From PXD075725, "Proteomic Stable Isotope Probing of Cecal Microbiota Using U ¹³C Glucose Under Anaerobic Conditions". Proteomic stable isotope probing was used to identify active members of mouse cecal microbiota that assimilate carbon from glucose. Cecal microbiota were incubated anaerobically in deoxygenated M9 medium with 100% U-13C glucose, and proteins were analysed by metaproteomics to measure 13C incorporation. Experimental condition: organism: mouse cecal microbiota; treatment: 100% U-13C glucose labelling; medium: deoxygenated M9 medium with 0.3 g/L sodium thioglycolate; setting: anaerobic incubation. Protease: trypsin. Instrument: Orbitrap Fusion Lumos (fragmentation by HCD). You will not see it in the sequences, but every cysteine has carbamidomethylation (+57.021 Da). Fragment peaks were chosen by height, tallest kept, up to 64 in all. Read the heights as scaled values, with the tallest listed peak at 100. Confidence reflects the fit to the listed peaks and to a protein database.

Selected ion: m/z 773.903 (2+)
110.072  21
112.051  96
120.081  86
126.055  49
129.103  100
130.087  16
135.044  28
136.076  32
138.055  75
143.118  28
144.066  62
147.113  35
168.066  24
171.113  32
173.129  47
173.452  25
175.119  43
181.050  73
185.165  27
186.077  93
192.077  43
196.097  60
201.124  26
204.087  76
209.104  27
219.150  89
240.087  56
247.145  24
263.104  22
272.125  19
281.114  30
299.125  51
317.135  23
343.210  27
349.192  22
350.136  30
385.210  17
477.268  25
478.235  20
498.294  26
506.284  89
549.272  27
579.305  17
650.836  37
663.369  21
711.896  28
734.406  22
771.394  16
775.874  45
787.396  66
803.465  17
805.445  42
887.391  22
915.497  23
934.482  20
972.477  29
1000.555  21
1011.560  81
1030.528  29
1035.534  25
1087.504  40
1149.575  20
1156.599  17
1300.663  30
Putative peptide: FVGNENGEVQGIRK
Reliability: 0.60
Neutral mass: 1545.791 Da
Peaks accounted for: 147.113 = y1 +K, 1000.555 = y9, 1300.663 = y12 +GNE, 650.836 = y12 2+, 247.145 = b2 +FV, 129.103 = y1-H2O, 130.087 = y1-NH3, 219.150 = a2, 120.081 = imm. F